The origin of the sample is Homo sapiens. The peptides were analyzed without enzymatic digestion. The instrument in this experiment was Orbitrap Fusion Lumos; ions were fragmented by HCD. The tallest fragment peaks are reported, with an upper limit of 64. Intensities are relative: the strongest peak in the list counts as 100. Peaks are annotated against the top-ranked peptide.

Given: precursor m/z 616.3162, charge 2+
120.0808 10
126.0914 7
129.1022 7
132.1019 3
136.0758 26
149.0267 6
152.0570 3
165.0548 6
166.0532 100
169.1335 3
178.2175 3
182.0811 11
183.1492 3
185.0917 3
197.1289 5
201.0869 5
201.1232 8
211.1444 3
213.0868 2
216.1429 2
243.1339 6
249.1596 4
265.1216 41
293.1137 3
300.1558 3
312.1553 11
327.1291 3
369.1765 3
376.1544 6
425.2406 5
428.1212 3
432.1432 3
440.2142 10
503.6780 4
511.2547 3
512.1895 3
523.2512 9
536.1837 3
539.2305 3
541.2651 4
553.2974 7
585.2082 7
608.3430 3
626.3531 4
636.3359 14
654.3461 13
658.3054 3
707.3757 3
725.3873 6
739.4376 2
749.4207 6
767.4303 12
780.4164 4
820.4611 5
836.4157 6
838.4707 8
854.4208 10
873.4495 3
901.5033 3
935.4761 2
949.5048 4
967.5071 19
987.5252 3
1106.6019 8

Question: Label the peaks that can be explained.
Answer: y1 +M[Oxidation] = 166.0532; y2 +V = 265.1216; b2 +LP = 211.1444; b4 +VD = 425.2406; b6 +GA = 553.2974; b7 +T = 654.3461; b8 +L = 767.4303; b9 +A = 838.4707; b10 +E = 967.5071; y2-CH4SO = 201.1232; y3-H2O = 376.1544; b7-H2O = 636.3359; b8-H2O = 749.4207; b9-H2O = 820.4611; b10-H2O = 949.5048; a2 = 183.1492; a7 = 626.3531; a8 = 739.4376; int. PV-CO = 169.1335; int. PV = 197.1289; int. AE = 201.0869; int. AEV = 300.1558; int. PVD = 312.1553; int. PVDG = 369.1765; int. PVDGA = 440.2142; int. PVDGAT = 541.2651

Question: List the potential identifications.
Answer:
  LPVDGATLAEVM[Oxidation] - 99%

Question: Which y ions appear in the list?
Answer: y1 and y2.

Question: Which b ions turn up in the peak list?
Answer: b2, b4, b6, b7, b8, b9 and b10.